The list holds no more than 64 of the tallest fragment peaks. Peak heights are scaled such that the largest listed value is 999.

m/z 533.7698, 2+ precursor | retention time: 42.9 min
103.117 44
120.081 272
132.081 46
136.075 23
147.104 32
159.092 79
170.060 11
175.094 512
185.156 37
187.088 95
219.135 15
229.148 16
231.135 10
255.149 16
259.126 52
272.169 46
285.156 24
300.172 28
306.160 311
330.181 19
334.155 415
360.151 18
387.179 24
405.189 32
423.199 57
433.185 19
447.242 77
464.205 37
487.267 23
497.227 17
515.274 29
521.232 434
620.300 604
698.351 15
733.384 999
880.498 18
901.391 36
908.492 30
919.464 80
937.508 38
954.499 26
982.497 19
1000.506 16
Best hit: FWLVGSSDR
Conf.: near certain
Elemental formula: C49H71N13O14; Calculated mass: 1065.5243 Da; Error: +0.7 ppm; Share of listed intensity explained: 70%; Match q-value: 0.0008; Observed mass: 1065.525 Da; Residues the ladder does not order: G5-R9
Peak identities: 120.081 = F immonium, 159.092 = W immonium, 300.172 = internal WL, 306.160 = a2+, 334.155 = b2+, 360.151 = y3-NH3+, 447.242 = b3+, 521.232 = y5+, 620.300 = y6+, 733.384 = y7+, 919.464 = y8+

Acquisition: The proteins had been digested by trypsin.